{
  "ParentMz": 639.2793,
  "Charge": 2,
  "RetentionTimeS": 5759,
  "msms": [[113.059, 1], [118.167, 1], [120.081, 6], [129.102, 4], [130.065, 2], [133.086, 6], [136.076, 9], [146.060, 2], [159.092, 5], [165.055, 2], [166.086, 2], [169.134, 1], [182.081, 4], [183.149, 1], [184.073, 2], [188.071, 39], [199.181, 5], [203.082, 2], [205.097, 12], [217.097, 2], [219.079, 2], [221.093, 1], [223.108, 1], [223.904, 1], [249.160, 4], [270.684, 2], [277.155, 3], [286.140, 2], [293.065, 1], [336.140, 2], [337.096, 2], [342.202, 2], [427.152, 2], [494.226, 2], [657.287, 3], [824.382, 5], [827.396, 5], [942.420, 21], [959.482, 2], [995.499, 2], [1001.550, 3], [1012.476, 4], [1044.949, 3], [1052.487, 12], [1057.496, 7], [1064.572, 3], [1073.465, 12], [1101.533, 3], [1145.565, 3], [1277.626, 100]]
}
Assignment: KSYDYGIDMW
Confidence: very strong
Modified residues: none | Monoisotopic mass: 1276.5434 Da | Share of listed intensity explained: 23% | Bond coverage: 5 of 9 | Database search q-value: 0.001 | Precursor neutral mass: 1276.544 Da | Residues whose order the peaks leave open: K1-D4, G6-I7
Ion assignments: 136.08 (immonium Y) | 159.09 (immonium W) | 205.10 (y1) | 286.14 (GID internal) | 336.14 (y2) | 494.23 (b4) | 657.29 (b5) | 827.40 (b7) | 942.42 (b8) | 1073.47 (b9)

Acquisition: Sample origin: Homo sapiens. Recorded for this sample: material: primary tumor tissue (colon); clinical group: colorectal adenocarcinoma; extract: HLA class I peptides (W6/32 immunoprecipitation). Take into account that no protease digestion was applied to these peptides. Mass spectrometer used: Orbitrap Ascend.